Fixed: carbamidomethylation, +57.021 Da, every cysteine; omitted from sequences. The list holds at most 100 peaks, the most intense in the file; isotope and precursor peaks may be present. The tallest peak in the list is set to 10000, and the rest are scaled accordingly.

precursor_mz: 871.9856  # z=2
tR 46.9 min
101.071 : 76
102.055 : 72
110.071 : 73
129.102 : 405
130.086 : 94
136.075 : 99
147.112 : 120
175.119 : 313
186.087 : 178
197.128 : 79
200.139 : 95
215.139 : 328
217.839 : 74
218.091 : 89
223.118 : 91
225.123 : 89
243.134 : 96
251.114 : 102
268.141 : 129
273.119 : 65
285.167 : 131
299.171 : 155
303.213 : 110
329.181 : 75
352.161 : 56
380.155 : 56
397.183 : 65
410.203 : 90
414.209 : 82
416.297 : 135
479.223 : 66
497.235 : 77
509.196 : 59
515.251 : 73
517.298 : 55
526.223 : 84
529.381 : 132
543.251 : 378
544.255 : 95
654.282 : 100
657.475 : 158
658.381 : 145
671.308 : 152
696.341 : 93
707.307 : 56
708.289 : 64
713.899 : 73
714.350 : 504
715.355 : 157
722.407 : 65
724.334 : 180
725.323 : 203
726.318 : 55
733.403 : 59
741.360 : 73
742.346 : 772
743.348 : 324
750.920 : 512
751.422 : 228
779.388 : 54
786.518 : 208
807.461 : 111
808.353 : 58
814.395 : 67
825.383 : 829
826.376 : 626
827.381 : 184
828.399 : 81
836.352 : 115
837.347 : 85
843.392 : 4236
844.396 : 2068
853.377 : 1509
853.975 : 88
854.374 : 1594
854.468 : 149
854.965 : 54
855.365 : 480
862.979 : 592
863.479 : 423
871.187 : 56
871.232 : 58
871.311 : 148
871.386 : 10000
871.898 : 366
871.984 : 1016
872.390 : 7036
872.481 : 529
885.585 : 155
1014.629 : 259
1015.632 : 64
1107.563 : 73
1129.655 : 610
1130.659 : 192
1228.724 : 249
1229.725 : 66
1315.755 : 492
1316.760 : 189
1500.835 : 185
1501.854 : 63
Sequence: EIGQSVDEVEKLIKR (near certain)
Chemical formula: C75H131N21O26
Calculated monoisotopic mass: 1741.9574 Da
Error: -0.4 ppm
Share of listed intensity explained: 19%
Backbone bonds with an ion: 14 of 14
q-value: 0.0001
From protein: Spectrin beta chain, non-erythrocytic 1 (SPTBN1, Q01082)
Position in protein: 2044-2058
Neutral mass: 1741.957 Da
Order not fixed by the main ion series: none
Ions assigned:
mz,ion
101.071,Q immonium
102.055,a1
175.119,y1
215.139,a2
225.123,b2-H2O
243.134,b2
273.119,int. GQS
299.171,int. IGQ
303.213,y2
410.203,b4-H2O
416.297,y3
497.235,b5-H2O
529.381,y4
657.475,y5
658.381,y11²⁺
713.899,y12-NH3²⁺
722.407,y12²⁺
750.920,y13²⁺
751.422,y13²⁺ iso1
786.518,y6
807.461,y14²⁺
862.979,prec-H2O²⁺
863.479,prec-H2O²⁺ iso1
871.984,prec²⁺
872.481,prec²⁺ iso1
885.585,y7
1014.629,y8
1015.632,y8 iso1
1129.655,y9
1130.659,y9 iso1
1228.724,y10
1229.725,y10 iso1
1315.755,y11
1316.760,y11 iso1
1500.835,y13

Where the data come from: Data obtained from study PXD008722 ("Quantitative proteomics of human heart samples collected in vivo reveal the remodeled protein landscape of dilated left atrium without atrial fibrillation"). The sample was obtained from Homo sapiens. Recorded for this sample: material: right atrium biopsy; clinical group: mitral valve regurgitation; fraction: 3. Digested with trypsin. The spectra come from Q Exactive, and fragmentation was by HCD.